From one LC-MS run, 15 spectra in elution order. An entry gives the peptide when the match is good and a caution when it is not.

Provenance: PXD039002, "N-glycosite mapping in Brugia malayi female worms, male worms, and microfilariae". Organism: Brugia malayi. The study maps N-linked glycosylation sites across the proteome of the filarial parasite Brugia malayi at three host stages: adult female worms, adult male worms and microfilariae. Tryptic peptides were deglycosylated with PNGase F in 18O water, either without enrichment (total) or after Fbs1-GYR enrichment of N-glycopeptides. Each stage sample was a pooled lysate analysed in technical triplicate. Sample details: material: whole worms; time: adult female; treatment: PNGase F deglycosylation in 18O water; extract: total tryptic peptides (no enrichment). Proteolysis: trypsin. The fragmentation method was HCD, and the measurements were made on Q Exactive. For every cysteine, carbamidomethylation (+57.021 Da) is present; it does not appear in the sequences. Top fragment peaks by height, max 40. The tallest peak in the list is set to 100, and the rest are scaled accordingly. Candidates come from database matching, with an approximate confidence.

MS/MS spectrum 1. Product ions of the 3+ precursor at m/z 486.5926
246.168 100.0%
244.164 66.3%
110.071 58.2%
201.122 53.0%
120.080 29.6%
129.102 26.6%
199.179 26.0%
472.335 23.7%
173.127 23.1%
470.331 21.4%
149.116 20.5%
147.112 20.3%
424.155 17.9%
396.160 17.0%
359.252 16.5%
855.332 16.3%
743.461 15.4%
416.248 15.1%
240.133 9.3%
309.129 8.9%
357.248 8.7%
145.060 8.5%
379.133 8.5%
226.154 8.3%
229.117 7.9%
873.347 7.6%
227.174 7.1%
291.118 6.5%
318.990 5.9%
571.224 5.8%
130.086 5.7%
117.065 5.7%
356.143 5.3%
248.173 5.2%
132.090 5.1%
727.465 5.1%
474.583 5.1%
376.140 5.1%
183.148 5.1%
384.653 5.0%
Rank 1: DGNHFGTGSIILPK at M+2
Confidence in the match: 99%
Theoretical neutral mass: 1454.7518 Da
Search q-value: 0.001
Source protein: Vitellogenin domain-containing protein (Bm14109, A0A4E9FEZ1)
Species: Brugia malayi
Residues the ladder does not order: D1-H4, G6-T7, G8-S9
Explained peaks:
Imm-H	110.071
Imm-F	120.080
y1-H2O	129.102
y1-NH3	130.086
a2	145.060
y1	147.112
y2-H2O	226.154
y2	244.164
int. GNH	309.129
b7-H2O²⁺	356.143
y3	357.248
b8-H2O²⁺	384.653
a4	396.160
b4	424.155
y4	470.331
b5	571.224
y7	727.465
b9-H2O	855.332
b9	873.347

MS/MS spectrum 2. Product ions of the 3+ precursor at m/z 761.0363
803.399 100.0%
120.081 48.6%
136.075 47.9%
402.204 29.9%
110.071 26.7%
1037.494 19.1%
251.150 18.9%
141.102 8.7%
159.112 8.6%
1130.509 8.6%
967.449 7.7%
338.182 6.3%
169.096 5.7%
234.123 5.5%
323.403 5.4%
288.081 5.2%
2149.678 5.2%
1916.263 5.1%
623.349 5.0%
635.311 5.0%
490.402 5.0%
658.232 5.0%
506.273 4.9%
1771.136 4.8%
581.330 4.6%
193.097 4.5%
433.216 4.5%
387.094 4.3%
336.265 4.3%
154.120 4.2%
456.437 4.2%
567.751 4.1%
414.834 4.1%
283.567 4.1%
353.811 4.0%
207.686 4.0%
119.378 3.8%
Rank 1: IHSVSVN[Deamidated]GDGYISFPATTGGSGR at M+1
Confidence in the match: 90%
Theoretical neutral mass: 2279.0818 Da
Source protein: BMA-NID-1, isoform d (bma-nid-1, A0A0J9XW05)
Species: Brugia malayi
Residues the ladder does not order: I1-H2, V4-V6, N7-G10, S13-F14, P15-A16, G19-R23
Explained peaks:
Imm-H	110.071
Imm-F	120.081
Imm-Y	136.075
int. PA-CO	141.102
int. PA	169.096
b2	251.150
int. N[Deamidated]GD	288.081
b3	338.182
y9²⁺	402.204
y5	433.216
b5-H2O	506.273
b6	623.349
y7	635.311
y9	803.399
b10	967.449
y11	1037.494
b11	1130.509

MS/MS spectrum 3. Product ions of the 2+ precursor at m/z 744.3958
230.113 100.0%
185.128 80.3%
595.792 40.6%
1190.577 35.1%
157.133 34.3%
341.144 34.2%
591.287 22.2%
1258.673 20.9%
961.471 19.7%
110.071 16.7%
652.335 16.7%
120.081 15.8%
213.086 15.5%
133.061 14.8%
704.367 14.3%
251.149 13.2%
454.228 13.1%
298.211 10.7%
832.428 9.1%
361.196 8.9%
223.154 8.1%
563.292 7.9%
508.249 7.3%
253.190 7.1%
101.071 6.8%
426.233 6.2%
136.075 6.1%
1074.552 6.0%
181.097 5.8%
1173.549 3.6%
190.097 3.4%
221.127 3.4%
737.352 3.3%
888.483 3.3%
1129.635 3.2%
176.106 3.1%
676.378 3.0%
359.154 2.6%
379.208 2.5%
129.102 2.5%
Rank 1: IALPDQIHIQEPN
Confidence in the match: 99%
Theoretical neutral mass: 1486.7780 Da
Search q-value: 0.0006
Source protein: 40S ribosomal protein S3 (bma-rps-3, A0A0J9XU21)
Species: Brugia malayi
Residues the ladder does not order: I1-A2, P4-I7, I9-Q10
Explained peaks:
Imm-Q	101.071
Imm-H	110.071
y1	133.061
a2	157.133
b2	185.128
y2-NH3	213.086
int. IH-CO	223.154
y2	230.113
int. IH	251.149
b3	298.211
y3-H2O	341.144
y3	359.154
int. QIH	379.208
int. LPDQ	454.228
int. HIQE	508.249
int. PDQIH	591.287
y10²⁺	595.792
y11²⁺	652.335
int. PDQIHI	704.367
y6	737.352
y7-H2O	832.428
b8	888.483
y8-NH3	961.471
b10	1129.635
y10-NH3	1173.549
y10	1190.577
b11	1258.673

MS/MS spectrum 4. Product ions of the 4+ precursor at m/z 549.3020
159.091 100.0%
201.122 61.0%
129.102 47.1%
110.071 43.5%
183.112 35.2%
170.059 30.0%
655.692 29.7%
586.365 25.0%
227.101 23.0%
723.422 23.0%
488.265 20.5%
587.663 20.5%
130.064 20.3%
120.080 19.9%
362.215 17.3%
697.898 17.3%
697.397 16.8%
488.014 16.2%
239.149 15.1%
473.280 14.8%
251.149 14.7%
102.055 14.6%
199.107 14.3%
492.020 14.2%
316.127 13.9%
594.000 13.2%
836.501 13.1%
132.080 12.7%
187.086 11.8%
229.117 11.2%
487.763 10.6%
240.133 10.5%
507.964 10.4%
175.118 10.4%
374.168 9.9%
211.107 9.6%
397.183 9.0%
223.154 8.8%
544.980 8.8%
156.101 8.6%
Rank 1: EVWEQKPEFAIIHIQGLR at M+1
Confidence in the match: 90%
Theoretical neutral mass: 2192.1742 Da
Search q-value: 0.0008
Source protein: Uncharacterized protein (Bm630, A0A4E9EXP0)
Species: Brugia malayi
Residues the ladder does not order: E1-V2, W3-Q5, P7-I11, Q15-L17
Explained peaks:
a1	102.055
Imm-H	110.071
Imm-F	120.080
Imm-W	159.091
y1	175.118
int. PE-CO	199.107
a2	201.122
b2-H2O	211.107
int. IH-CO	223.154
int. PE	227.101
b2	229.117
int. IH	251.149
int. WE	316.127
y6²⁺	362.215
int. PEF	374.168
b3-H2O	397.183
y4	473.280
y16⁴⁺	492.020
y13³⁺	507.964
y5	586.365
y16³⁺	655.692
y12²⁺	697.397
y12²⁺ iso1	697.898
y6	723.422
y7	836.501

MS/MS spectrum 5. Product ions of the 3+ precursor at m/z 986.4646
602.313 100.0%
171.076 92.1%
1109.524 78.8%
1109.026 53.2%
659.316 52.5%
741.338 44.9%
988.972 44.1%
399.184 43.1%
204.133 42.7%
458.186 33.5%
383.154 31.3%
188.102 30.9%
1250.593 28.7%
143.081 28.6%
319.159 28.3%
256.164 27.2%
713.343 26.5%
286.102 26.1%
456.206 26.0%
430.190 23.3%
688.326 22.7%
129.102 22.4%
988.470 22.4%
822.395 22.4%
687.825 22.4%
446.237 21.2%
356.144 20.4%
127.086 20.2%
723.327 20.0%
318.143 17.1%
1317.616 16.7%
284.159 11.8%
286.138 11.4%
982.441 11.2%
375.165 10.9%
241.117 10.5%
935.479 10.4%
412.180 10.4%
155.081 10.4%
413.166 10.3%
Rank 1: GDDGLP[Oxidation]GLP[Oxidation]GAP[Oxidation]GFGVQGPP[Oxidation]GDIGYP[Oxidation]GIDGK
Confidence in the match: 35%
Alternative assignments: none of these - 65%
Explained peaks:
int. GP-CO	127.086
y1-H2O	129.102
int. P[Oxidation]G-CO	143.081
int. GP	155.081
int. P[Oxidation]G	171.076
y2	204.133
int. GLP[Oxidation]	284.159
int. P[Oxidation]GD	286.102
int. DGL	286.138
int. P[Oxidation]GF	318.143
y3	319.159
int. P[Oxidation]GFG	375.165
int. PP[Oxidation]GD	383.154
int. DGLP[Oxidation]	399.184
int. P[Oxidation]GAP[Oxidation]G	412.180
a5	430.190
int. P[Oxidation]GDIG	456.206
b5	458.186
y6	602.313
y13²⁺	659.316
y14²⁺	687.825
y14²⁺ iso1	688.326
a8	713.343
b8-H2O	723.327
b8	741.338
y8	822.395
y9	935.479
b11	982.441
y20²⁺	988.470
y20²⁺ iso1	988.972
y23²⁺	1109.026
y23²⁺ iso1	1109.524
y26²⁺	1250.593
y13	1317.616

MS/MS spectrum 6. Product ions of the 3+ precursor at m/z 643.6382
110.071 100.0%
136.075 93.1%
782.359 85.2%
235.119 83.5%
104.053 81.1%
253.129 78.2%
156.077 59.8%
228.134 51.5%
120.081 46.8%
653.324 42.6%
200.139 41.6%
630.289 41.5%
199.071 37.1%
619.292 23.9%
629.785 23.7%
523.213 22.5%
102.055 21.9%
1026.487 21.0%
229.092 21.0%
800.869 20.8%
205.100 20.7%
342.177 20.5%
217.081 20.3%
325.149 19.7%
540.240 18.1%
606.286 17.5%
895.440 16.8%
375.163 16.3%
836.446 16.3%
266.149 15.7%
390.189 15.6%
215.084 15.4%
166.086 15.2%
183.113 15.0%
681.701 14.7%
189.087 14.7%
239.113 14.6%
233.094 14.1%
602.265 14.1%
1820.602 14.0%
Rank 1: ESLNNLMTMLYQTHPH
Confidence in the match: 99%
Theoretical neutral mass: 1927.8921 Da
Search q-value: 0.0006
Source protein: BMA-MYO-3 (Bma-myo-3, A0A1P6BIP7)
Species: Brugia malayi
Residues the ladder does not order: E1-S2, L3-L6, M7-T8, Q12-T13
Explained peaks:
a1	102.055
Imm-M	104.053
Imm-H	110.071
Imm-Y	136.075
y1	156.077
a2	189.087
b2-H2O	199.071
int. LN-CO	200.139
int. MT-CO	205.100
int. MT-H2O	215.084
b2	217.081
int. LN	228.134
int. NN	229.092
int. MT	233.094
y2-H2O	235.119
int. TH	239.113
y2	253.129
int. LNN	342.177
y3	390.189
b5-H2O	540.240
y5-NH3	602.265
y5	619.292
y10²⁺	629.785
b6-H2O	653.324
y6	782.359
y7	895.440
y8	1026.487

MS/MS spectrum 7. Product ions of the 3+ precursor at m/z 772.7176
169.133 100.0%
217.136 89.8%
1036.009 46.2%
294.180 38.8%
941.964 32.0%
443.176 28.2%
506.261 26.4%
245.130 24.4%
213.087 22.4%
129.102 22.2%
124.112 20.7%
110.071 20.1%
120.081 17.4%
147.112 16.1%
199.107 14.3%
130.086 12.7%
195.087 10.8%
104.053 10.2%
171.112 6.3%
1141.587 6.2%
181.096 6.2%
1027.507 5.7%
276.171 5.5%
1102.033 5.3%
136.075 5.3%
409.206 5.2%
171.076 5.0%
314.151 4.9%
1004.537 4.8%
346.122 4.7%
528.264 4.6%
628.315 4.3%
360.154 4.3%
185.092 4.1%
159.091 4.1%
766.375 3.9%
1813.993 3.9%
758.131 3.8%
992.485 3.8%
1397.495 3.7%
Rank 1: IMSTPTEDIWHGVTQLPDFK at M+1
Confidence in the match: 90%
Theoretical neutral mass: 2314.1304 Da
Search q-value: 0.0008
Source protein: Bm5591 (bma-cdk-1.2, A0A0K0JJI5)
Species: Brugia malayi
Residues the ladder does not order: I1-M2, P5-W10, G12-L16
Explained peaks:
Imm-M	104.053
Imm-H	110.071
Imm-F	120.081
y1-H2O	129.102
y1-NH3	130.086
y1	147.112
Imm-W	159.091
int. TP-CO	171.112
int. TP-H2O	181.096
int. PD-CO	185.092
int. HG	195.087
int. TP	199.107
int. PD	213.087
a2	217.136
b2	245.130
y2-H2O	276.171
y2	294.180
b3-H2O	314.151
int. TED	346.122
int. PDF	360.154
y3	409.206
int. PTED	443.176
y4	506.261
p-H2O³⁺	766.375
y16²⁺	941.964
y17²⁺	992.485
y9	1004.537
y18²⁺	1036.009
y10	1141.587

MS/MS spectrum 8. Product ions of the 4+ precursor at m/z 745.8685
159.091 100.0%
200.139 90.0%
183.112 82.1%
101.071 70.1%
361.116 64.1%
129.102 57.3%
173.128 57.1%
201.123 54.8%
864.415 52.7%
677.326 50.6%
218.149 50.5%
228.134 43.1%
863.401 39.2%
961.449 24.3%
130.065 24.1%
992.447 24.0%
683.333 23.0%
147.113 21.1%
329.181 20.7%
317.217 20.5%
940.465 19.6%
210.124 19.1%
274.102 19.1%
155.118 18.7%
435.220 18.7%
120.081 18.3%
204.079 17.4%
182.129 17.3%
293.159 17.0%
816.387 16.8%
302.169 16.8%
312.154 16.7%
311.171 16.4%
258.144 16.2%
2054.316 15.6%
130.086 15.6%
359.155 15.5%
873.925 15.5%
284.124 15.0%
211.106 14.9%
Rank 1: QVTVTGDVSAVTDKDDLLQEWCAEVAK at M+3
Confidence in the match: 85%
Alternative assignments: none of these - 15%
Theoretical neutral mass: 2976.4386 Da
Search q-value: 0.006
Source protein: Uncharacterized protein (Bm630, A0A4E9EXP0)
Species: Brugia malayi
Residues the ladder does not order: Q1-V2, V4-D16, L17-Q19, C22-E24
Explained peaks:
a1	101.071
y1-H2O	129.102
y1-NH3	130.086
y1	147.113
Imm-W	159.091
a2	200.139
y2-NH3	201.123
b2-H2O	210.124
b2-NH3	211.106
y2	218.149
b2	228.134
int. VTG	258.144
int. TGD	274.102
int. TVT	302.169
b3-H2O	311.171
b3-NH3	312.154
y3	317.217
b3	329.181
int. DKD	359.155
int. CAE	361.116
y6	677.326
b7-H2O	683.333
b16²⁺	816.387
y7	863.401
b17-NH3²⁺	864.415
b10-H2O	940.465
y8	992.447

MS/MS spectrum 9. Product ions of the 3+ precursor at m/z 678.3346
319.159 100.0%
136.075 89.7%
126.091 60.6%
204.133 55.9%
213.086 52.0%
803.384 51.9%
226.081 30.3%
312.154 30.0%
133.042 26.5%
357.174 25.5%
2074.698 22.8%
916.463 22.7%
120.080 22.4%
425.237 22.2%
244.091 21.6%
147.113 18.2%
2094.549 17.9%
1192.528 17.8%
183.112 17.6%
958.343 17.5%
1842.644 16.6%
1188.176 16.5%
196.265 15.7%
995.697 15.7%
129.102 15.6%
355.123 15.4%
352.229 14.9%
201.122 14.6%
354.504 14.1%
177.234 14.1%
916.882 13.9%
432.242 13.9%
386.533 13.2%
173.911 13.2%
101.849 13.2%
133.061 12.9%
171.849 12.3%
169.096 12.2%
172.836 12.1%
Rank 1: LNELSSVVDCLQNELN[Deamidated]GK
Confidence in the match: 90%
Theoretical neutral mass: 2031.9783 Da
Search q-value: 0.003
Source protein: TAR DNA-binding protein 43 N-terminal domain-containing protein (Bm9363, A0A4E9F1C6)
Species: Brugia malayi
Residues the ladder does not order: L1-E3, L4-C10, Q12-E14
Explained peaks:
y1-H2O	129.102
Imm-C(cam)	133.042
y1	147.113
y2	204.133
y3	319.159
b3	357.174
y4	432.242
y7	803.384
y8	916.463

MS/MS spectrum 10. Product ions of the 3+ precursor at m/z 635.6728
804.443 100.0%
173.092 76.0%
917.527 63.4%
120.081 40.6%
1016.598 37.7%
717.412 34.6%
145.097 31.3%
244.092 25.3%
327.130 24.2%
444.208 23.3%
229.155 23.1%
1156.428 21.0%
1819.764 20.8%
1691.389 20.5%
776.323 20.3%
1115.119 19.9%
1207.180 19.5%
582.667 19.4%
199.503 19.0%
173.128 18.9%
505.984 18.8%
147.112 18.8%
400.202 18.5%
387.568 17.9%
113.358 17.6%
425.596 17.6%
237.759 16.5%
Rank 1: TAATEAACLVLSIDQTIK
Confidence in the match: 90%
Theoretical neutral mass: 1903.9925 Da
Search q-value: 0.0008
Residues the ladder does not order: T1-A2, A3-C8, I13-I17
Explained peaks:
a2	145.097
y1	147.112
b2	173.092
int. DQ	244.092
int. SIDQ	444.208
y6	717.412
b8	776.323
y7	804.443
y8	917.527
y9	1016.598

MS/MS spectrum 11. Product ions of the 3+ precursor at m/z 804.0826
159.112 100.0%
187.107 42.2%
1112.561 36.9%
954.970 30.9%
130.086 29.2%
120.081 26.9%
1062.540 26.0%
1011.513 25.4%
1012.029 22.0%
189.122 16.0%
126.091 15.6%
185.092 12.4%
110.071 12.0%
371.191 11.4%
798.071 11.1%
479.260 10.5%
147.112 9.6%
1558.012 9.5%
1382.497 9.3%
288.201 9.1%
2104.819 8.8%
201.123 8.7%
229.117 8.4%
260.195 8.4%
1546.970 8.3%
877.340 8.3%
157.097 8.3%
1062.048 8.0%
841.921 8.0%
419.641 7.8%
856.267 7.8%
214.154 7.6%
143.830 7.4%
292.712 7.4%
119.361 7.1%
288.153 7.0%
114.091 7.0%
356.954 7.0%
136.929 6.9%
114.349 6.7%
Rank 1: SVTTLDIEEFFRPLNCVEIK
Confidence in the match: 90%
Theoretical neutral mass: 2409.2250 Da
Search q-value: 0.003
Source protein: Bm7103 (Bma-hrpf-2.1, A0A0I9N7L0)
Species: Brugia malayi
Residues the ladder does not order: S1-V2, T4-L5, D6-E18
Explained peaks:
Imm-F	120.081
y1-NH3	130.086
y1	147.112
a2	159.112
b2	187.107
int. VT	201.123
int. LD	229.117
y2	260.195
b3	288.153
b4-H2O	371.191
p-H2O³⁺	798.071
y15²⁺	954.970
y17²⁺	1062.048
y18²⁺	1112.561

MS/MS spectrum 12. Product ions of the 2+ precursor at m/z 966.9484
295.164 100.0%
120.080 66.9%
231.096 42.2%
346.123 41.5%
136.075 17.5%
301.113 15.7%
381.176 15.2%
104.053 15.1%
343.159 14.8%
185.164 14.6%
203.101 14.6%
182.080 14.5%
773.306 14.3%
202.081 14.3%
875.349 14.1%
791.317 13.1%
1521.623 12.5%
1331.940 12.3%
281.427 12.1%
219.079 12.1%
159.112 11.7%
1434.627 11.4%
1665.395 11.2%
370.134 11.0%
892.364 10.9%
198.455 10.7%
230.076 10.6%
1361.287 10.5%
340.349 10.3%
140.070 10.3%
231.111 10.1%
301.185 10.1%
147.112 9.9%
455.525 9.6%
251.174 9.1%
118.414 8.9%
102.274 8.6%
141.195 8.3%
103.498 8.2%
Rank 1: TEDMSNLTFLNDASVLY
Confidence in the match: 90%
Theoretical neutral mass: 1931.8823 Da
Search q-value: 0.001
Residues the ladder does not order: T1-E2, M4-L7, F9-V15
Explained peaks:
Imm-M	104.053
Imm-F	120.080
Imm-Y	136.075
y1	182.080
int. SN	202.081
a2	203.101
int. MS	219.079
int. ND	230.076
b2	231.096
y2	295.164
int. NDA	301.113
int. LND	343.159
b3	346.123
b7-H2O	773.306
b7	791.317
b8	892.364

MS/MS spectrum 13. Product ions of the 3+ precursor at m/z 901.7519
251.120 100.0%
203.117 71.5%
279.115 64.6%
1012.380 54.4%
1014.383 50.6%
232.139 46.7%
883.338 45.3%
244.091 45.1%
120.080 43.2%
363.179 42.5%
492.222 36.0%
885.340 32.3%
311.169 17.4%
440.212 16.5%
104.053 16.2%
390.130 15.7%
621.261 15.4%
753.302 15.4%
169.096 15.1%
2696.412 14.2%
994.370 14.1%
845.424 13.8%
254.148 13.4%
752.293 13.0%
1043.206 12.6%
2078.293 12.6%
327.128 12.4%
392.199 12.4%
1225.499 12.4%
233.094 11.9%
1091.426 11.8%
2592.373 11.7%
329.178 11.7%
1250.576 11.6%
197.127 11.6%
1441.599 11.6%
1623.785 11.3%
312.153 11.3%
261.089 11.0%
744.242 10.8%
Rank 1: FMLN[Deamidated]GALTIGTLDGANVEMMEEMGR at M+2
Confidence in the match: 90%
Theoretical neutral mass: 2700.2267 Da
Source protein: Alpha-1,4 glucan phosphorylase (bma-pygl-1, A0A0K0JKZ9)
Species: Brugia malayi
Residues the ladder does not order: F1-M2, N4-A15, N16-V17, G24-R25
Explained peaks:
Imm-M	104.053
Imm-F	120.080
y2	232.139
int. EM-CO	233.094
int. N[Deamidated]GA	244.091
a2	251.120
int. EM	261.089
b2	279.115
y3	363.179
int. MEE	390.130
b3	392.199
y4	492.222
y5	621.261
y6	752.293
y6 iso1	753.302
y7	883.338
y8-H2O	994.370
y8	1012.380
y10	1225.499

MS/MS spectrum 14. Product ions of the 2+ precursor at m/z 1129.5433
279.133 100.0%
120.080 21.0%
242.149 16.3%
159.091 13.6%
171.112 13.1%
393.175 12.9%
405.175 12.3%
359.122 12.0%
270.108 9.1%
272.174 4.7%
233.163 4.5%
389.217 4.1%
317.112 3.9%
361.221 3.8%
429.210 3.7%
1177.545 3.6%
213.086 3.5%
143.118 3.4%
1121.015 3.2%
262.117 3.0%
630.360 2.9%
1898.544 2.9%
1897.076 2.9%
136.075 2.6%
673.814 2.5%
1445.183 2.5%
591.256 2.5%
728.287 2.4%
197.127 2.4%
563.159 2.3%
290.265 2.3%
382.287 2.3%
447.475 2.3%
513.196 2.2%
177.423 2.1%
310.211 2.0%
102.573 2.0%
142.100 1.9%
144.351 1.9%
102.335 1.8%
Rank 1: GLAFIQDPDGYWIEIFNPY
Confidence in the match: 90%
Theoretical neutral mass: 2257.0732 Da
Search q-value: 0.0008
Source protein: Lactoylglutathione lyase (Bm9083, A0A0K0JY22)
Species: Brugia malayi
Residues the ladder does not order: G1-L2, I5-Q6, D7-Y11, W12-F16, P18-Y19
Explained peaks:
Imm-F	120.080
Imm-Y	136.075
a2	143.118
Imm-W	159.091
b2	171.112
int. DP	213.086
b3	242.149
int. FN	262.117
int. PDG	270.108
y2	279.133
a4	361.221
b4	389.217
y3	393.175
int. WIE	429.210
b6	630.360
b11	1177.545

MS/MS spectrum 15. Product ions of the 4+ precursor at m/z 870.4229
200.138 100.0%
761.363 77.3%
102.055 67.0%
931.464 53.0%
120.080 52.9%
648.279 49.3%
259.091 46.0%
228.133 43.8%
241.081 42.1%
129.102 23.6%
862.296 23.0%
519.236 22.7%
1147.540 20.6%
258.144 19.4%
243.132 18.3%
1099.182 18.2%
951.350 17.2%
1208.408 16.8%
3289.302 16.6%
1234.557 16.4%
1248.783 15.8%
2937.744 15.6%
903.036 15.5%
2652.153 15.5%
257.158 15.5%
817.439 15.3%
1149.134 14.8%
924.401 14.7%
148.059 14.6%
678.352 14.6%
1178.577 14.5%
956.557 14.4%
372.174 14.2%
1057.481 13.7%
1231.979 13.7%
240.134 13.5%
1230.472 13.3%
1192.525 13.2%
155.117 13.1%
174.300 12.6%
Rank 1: NLTDFLIEEANAEEEELLGISSEGIIEEDQK at M+1
Confidence in the match: 90%
Theoretical neutral mass: 3476.6570 Da
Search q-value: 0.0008
Source protein: Serrate RNA effector molecule homolog (Bm3078, A0A4E9F7N9)
Species: Brugia malayi
Residues the ladder does not order: N1-L2, T3-I7, E8-I20, S22-E23, G24-I25, E28-K31
Explained peaks:
Imm-E	102.055
Imm-F	120.080
y1-H2O	129.102
a2	200.138
b2	228.133
int. EE-H2O	241.081
int. IE	243.132
y2-H2O	257.158
y2-NH3	258.144
int. EE	259.091
y6-H2O²⁺	372.174
y4	519.236
y5	648.279
y6	761.363
b7	817.439
y8	931.464
y10	1147.540
y11	1234.557